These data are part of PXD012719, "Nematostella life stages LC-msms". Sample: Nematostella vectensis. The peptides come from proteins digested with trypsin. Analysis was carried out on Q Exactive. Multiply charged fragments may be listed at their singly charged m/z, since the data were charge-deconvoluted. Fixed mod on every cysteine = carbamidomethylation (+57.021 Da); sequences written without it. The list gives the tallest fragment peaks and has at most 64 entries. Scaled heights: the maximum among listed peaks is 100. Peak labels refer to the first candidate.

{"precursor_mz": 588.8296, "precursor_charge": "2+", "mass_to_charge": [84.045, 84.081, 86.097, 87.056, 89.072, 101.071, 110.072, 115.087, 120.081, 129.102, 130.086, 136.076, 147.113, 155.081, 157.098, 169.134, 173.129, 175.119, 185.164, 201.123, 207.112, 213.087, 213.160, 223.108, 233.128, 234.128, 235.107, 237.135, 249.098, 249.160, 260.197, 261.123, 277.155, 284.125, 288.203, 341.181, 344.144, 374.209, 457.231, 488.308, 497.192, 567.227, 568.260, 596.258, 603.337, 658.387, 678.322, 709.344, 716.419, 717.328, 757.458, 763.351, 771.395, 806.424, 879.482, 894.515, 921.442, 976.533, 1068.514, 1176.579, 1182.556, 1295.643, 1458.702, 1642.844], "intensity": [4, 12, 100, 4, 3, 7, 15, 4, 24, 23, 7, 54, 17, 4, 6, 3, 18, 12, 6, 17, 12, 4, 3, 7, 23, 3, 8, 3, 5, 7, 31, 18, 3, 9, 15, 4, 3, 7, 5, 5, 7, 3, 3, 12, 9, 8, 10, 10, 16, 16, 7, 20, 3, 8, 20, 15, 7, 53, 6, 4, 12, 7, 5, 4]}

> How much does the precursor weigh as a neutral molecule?
1175.645 Da; that is (m/z − 1.00728) times 2.

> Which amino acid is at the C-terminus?
Lysine [K].

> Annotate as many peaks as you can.
* 147.113 = y1
* 260.197 = y2
* 488.308 = y4
* 603.337 = y5
* 716.419 = y6
* 879.482 = y7
* 976.533 = y8
* 201.123 = b2
* 129.102 = y1-H2O
* 130.086 = y1-NH3
* 173.129 = a2
* 233.128 = internal PY-CO
* 249.160 = internal YL-CO
* 261.123 = internal PY
* 277.155 = internal YL
* 344.144 = internal DLD
* 374.209 = internal PYL
* 457.231 = internal LDLD
* 84.081 = imm(K-NH3)
* 86.097 = imm(L/I)
* 136.076 = imm(Y)

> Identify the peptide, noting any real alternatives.
1. ISPYLDLDIK - 0.99